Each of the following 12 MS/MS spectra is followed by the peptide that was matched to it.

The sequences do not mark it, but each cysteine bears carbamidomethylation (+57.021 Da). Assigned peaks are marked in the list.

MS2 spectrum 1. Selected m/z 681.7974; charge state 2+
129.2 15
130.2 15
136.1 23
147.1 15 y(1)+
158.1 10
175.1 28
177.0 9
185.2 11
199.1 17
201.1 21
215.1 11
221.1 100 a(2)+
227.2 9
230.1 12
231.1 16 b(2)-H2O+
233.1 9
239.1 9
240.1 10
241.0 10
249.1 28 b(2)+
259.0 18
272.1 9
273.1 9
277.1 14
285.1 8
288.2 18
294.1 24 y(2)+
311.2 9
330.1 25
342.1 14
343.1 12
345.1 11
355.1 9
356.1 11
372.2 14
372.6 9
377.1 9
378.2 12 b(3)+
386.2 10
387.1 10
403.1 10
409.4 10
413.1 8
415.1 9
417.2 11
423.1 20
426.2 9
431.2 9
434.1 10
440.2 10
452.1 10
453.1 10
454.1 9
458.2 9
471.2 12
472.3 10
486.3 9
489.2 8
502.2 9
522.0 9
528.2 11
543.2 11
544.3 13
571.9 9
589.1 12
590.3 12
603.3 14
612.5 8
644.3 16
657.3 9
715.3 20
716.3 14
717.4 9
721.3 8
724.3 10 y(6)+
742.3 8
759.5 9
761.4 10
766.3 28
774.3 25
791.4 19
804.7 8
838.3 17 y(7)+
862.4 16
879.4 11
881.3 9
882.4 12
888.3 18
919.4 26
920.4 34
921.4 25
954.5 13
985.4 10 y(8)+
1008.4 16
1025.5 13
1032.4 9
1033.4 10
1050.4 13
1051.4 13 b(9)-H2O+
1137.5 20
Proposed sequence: TFEFNDDSIM(ox)K
ID confidence: very likely
Species: Trichodesmium erythraeum; Measured neutral mass: 1361.580 Da

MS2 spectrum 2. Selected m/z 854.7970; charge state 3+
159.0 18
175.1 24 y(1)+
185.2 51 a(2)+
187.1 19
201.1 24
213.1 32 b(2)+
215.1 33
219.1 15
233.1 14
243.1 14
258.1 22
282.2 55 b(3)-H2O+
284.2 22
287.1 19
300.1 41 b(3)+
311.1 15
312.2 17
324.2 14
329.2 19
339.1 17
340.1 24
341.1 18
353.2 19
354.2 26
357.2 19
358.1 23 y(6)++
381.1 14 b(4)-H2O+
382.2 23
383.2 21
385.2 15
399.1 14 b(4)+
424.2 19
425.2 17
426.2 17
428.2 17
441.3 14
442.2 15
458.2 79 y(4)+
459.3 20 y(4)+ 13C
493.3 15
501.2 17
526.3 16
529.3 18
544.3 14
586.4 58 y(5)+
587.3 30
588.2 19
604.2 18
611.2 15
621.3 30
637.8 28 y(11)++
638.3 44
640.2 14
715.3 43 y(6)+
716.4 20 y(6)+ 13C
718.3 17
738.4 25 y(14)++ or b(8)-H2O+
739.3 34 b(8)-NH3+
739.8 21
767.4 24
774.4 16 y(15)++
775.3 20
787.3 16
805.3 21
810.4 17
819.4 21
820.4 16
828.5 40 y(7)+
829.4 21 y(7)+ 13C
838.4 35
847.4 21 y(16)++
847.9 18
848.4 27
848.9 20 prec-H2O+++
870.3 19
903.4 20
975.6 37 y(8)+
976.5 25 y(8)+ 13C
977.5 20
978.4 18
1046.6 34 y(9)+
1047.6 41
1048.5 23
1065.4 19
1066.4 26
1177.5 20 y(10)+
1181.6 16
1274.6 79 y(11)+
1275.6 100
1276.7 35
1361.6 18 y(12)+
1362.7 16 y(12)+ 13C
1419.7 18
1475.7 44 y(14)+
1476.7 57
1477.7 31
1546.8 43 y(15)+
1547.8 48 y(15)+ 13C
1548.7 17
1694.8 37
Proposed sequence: IVSVAANTIFAGGSPMAFLEKPSVR
ID confidence: near certain
Species: Trichodesmium erythraeum; Measured neutral mass: 2561.369 Da

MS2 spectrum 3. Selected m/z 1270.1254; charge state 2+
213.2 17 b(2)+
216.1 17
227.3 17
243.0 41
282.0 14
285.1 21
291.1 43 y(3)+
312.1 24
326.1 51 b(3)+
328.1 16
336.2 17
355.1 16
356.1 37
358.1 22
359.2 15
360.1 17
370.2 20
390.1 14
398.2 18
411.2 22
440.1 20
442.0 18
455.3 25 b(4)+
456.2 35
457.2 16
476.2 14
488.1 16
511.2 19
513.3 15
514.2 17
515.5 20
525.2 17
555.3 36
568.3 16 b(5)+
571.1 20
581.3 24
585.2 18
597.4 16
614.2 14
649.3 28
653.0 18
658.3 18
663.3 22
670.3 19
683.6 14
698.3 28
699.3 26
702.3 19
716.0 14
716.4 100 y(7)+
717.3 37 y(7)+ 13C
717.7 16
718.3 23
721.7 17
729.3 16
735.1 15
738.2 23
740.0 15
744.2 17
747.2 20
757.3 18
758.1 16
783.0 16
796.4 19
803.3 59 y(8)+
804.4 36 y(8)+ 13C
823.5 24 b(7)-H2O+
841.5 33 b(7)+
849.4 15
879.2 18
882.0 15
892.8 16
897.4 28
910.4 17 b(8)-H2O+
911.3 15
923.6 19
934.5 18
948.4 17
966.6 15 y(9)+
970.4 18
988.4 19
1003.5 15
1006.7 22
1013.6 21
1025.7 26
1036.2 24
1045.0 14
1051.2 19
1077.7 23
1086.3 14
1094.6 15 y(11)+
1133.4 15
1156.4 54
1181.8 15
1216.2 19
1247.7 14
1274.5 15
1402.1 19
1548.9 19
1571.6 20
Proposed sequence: VILELSWSCIEDAGYSPSQLSGK
ID confidence: very likely
Species: Trichodesmium erythraeum; Measured neutral mass: 2538.236 Da

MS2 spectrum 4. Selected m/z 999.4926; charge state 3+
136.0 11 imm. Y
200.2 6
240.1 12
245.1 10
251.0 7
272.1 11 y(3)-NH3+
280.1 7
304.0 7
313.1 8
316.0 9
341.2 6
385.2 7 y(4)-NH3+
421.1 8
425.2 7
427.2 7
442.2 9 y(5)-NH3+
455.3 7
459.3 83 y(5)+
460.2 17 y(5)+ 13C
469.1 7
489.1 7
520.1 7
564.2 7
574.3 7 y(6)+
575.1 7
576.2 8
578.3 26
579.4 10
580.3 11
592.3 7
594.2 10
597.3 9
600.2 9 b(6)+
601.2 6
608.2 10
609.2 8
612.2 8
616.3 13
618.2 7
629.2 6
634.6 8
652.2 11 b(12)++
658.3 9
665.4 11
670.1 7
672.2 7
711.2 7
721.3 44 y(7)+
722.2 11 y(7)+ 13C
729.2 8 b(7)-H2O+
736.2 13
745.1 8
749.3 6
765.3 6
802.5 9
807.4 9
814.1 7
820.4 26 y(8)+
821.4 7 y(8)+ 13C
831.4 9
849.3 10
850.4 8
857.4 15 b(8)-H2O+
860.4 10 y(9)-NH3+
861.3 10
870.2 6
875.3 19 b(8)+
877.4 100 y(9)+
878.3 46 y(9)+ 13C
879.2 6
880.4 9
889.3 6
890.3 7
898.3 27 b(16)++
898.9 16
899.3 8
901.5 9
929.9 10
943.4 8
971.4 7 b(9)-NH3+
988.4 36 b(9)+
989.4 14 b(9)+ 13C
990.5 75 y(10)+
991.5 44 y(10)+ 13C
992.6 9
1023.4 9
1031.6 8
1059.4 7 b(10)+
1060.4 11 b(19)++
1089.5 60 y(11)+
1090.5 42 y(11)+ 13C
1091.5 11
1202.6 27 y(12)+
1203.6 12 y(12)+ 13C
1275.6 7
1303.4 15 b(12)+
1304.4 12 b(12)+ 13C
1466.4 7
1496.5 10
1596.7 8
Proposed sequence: LGQGEDFQIAEDYEQAIVIGVFDGLGGR
ID confidence: near certain
Species: Trichodesmium erythraeum; Measured neutral mass: 2995.456 Da

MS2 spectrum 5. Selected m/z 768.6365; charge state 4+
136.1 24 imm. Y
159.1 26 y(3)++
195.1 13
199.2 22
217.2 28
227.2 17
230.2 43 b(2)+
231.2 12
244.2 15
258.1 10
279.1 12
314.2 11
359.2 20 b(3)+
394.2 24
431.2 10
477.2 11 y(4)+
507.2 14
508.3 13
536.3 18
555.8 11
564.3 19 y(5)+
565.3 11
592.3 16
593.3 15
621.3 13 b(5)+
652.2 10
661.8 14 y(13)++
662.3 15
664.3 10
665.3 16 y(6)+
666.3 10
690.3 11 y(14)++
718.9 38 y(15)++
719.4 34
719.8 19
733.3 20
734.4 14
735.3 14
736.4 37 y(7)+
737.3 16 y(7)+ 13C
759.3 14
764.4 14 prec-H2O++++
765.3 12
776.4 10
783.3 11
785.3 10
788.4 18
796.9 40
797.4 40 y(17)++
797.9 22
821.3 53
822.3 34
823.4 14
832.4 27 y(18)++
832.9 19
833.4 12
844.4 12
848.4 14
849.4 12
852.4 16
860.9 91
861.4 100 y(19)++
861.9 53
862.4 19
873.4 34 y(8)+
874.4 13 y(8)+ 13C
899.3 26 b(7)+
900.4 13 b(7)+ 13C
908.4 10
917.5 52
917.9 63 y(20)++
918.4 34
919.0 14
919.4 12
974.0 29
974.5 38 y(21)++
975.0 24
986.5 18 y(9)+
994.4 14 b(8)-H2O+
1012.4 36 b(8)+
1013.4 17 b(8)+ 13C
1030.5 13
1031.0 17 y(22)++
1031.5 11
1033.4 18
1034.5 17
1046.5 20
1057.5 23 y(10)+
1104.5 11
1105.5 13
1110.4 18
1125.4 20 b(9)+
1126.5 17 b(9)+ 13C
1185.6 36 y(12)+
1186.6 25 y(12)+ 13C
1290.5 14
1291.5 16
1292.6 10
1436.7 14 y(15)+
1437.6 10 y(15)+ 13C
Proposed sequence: TQEFDYDLIIIGAGVGGHGAALHATSCGLK
ID confidence: near certain
Species: Trichodesmium erythraeum; Measured neutral mass: 3070.517 Da

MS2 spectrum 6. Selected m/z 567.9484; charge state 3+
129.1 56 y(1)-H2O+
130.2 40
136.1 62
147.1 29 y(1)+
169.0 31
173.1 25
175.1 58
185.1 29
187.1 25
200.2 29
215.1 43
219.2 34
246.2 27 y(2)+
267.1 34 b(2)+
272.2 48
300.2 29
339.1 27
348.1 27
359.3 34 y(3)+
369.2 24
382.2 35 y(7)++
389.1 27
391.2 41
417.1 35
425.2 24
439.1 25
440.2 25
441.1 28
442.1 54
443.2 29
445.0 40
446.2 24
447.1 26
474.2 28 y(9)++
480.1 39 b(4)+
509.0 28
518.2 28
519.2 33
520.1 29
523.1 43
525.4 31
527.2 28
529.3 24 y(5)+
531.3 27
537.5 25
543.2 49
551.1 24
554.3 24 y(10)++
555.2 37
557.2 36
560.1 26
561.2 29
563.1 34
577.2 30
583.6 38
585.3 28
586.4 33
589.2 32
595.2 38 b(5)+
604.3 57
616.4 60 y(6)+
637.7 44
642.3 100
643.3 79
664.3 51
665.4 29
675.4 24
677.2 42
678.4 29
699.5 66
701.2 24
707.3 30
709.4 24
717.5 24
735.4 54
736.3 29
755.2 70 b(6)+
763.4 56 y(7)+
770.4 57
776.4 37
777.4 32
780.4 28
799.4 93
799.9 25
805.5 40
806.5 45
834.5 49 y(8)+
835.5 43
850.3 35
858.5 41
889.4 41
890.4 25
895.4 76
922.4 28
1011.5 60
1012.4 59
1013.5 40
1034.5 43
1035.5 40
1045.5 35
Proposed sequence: EHNVDCIAM(ox)SGLLVK
ID confidence: near certain
Species: Trichodesmium erythraeum; Measured neutral mass: 1700.823 Da

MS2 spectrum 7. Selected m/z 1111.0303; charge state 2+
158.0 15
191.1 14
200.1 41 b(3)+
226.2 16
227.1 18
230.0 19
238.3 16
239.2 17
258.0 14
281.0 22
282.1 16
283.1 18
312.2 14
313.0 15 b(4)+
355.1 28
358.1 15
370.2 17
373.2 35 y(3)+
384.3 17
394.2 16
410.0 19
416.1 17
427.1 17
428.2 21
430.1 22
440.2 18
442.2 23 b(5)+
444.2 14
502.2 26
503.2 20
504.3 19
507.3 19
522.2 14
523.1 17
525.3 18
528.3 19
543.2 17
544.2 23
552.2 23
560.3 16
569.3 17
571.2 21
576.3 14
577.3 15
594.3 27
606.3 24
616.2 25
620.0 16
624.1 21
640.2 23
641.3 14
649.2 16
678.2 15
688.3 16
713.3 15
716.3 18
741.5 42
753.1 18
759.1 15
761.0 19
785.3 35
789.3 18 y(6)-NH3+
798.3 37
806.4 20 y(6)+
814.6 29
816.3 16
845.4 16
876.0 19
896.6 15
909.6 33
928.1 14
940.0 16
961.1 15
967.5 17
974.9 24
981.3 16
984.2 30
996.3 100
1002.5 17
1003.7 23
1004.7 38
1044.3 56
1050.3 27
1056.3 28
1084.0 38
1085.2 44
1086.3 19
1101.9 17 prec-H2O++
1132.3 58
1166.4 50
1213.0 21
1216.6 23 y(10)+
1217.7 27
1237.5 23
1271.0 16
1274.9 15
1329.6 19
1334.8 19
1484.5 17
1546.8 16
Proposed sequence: AAGLESFAEEPILSCCIPEK
ID confidence: very likely
Species: Trichodesmium erythraeum; Measured neutral mass: 2220.046 Da

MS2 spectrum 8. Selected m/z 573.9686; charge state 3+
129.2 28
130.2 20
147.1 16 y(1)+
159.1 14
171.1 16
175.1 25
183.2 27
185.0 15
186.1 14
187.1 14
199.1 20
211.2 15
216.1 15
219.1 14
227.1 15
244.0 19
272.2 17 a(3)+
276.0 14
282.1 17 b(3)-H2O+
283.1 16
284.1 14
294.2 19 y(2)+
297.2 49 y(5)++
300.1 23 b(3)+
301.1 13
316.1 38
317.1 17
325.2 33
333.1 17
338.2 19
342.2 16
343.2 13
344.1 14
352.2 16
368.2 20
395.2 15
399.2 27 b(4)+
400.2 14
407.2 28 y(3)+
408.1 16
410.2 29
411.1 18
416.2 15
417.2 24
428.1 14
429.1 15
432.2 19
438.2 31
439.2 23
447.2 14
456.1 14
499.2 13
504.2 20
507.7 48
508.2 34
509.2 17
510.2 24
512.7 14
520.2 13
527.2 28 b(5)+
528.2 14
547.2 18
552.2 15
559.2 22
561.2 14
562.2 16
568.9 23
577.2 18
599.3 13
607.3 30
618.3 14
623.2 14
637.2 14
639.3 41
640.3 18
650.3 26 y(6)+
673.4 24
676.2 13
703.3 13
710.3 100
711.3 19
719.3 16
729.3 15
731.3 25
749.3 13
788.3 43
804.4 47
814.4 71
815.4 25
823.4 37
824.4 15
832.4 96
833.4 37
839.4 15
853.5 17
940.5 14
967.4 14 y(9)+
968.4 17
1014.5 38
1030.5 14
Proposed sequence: NANVQILDSDGSVLFK
ID confidence: very likely
Species: Trichodesmium erythraeum; Measured neutral mass: 1718.884 Da

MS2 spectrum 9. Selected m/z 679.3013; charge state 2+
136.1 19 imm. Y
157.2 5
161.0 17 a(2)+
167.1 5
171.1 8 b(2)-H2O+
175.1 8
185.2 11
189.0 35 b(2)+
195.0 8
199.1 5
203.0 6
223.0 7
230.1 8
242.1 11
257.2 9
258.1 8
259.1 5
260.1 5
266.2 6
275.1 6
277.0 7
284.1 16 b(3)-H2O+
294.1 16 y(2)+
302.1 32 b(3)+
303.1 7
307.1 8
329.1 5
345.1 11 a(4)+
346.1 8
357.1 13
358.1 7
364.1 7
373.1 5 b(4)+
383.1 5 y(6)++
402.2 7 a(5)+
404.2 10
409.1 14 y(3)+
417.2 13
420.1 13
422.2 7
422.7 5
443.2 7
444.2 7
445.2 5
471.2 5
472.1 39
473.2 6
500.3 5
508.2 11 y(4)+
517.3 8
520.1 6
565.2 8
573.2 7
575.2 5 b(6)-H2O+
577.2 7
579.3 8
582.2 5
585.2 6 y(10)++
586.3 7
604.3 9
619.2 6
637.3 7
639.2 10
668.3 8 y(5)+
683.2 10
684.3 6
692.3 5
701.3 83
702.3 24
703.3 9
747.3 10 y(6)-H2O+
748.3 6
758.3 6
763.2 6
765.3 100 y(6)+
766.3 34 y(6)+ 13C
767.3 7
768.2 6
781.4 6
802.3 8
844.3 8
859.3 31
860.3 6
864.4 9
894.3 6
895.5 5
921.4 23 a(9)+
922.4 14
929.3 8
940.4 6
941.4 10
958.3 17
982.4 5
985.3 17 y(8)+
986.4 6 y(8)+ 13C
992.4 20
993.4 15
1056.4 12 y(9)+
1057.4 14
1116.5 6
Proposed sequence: GMLAGYPCVDM(ox)K
ID confidence: near certain
Species: Trichodesmium erythraeum; Measured neutral mass: 1356.588 Da

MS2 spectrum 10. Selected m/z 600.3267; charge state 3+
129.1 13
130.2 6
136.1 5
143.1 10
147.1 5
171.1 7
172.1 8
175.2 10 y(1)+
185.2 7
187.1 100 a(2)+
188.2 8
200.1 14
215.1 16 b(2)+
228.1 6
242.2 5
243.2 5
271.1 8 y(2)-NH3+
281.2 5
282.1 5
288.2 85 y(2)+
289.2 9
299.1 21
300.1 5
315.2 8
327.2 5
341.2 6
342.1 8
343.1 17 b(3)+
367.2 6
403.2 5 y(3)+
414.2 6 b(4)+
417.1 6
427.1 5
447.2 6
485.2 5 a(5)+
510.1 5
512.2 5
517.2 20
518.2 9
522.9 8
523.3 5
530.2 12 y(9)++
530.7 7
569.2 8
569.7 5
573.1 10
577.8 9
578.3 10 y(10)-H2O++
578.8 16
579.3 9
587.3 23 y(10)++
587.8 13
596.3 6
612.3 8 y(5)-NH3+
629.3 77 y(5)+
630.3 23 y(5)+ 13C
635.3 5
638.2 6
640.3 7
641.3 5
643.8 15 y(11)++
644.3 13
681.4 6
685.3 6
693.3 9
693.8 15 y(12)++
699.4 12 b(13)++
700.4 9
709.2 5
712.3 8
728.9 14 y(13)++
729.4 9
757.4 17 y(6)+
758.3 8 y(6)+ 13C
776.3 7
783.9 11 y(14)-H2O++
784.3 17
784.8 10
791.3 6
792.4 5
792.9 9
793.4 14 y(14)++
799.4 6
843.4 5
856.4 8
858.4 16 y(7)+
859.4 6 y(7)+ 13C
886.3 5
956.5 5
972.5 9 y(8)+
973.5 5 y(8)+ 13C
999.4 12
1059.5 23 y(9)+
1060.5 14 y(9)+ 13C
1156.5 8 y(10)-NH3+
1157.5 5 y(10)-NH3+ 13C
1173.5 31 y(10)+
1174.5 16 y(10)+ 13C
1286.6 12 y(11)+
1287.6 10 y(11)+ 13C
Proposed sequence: TIQAVINSNTKPEDLR
ID confidence: near certain
Species: Trichodesmium erythraeum; Measured neutral mass: 1797.958 Da

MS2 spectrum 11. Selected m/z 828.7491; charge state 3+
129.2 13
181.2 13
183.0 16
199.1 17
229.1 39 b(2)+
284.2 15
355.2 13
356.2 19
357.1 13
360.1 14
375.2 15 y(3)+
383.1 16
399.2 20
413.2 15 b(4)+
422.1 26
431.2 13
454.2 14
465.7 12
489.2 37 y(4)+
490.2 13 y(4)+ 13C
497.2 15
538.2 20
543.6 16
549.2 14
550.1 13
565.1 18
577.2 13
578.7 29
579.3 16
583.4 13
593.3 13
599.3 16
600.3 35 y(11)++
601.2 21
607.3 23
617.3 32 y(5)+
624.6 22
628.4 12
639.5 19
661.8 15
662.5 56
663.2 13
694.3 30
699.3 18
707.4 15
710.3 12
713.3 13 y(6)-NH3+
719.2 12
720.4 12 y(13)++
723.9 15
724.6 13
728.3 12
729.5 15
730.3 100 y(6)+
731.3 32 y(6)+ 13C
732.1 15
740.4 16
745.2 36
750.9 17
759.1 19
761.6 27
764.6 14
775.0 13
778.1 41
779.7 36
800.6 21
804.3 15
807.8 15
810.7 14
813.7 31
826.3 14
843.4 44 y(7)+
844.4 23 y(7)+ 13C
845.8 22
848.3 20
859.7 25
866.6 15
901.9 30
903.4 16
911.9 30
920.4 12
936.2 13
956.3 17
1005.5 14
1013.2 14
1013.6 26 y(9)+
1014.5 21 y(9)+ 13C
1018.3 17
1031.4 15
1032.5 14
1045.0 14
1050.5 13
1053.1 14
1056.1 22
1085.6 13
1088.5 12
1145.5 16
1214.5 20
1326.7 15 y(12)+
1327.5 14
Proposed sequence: LDSPM(ox)SNFHLQNAGLIIQNNNK
ID confidence: near certain
Species: Trichodesmium erythraeum; Measured neutral mass: 2483.225 Da

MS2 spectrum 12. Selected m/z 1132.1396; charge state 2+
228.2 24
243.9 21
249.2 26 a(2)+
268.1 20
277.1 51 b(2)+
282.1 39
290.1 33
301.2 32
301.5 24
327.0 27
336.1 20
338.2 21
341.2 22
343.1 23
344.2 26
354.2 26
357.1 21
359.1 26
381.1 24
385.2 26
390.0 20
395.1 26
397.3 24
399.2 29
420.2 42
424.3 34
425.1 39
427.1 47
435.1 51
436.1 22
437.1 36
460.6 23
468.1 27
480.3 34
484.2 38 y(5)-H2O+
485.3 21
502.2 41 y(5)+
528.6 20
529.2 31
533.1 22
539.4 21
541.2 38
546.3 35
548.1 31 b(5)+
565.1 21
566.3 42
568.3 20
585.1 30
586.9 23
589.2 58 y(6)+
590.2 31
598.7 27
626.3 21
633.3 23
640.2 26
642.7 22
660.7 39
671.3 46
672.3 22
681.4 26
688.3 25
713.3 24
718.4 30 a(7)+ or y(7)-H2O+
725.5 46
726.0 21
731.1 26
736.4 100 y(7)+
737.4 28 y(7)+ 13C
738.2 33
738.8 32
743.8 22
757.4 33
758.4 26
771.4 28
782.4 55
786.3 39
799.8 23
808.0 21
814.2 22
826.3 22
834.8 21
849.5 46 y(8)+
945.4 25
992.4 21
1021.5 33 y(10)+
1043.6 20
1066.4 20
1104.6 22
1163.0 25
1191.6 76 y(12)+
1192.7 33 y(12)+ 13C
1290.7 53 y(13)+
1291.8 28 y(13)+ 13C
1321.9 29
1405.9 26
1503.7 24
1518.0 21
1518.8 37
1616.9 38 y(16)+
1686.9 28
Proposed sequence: YIVDGVVNLVGLATIFSGQGLK
ID confidence: near certain
Species: Trichodesmium erythraeum; Measured neutral mass: 2262.265 Da

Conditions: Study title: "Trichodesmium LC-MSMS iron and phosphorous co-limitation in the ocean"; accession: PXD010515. The biological source of the sample is Trichodesmium erythraeum IMS101. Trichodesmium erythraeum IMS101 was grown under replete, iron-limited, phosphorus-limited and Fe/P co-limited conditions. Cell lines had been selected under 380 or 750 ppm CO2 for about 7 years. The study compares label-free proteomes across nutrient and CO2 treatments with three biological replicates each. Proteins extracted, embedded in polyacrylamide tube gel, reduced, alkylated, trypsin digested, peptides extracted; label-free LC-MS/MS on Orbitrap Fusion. Digestion of the proteins employed trypsin. The instrument in this experiment was Orbitrap Fusion. Low-resolution MS/MS; allow 0.5 m/z on fragment masses.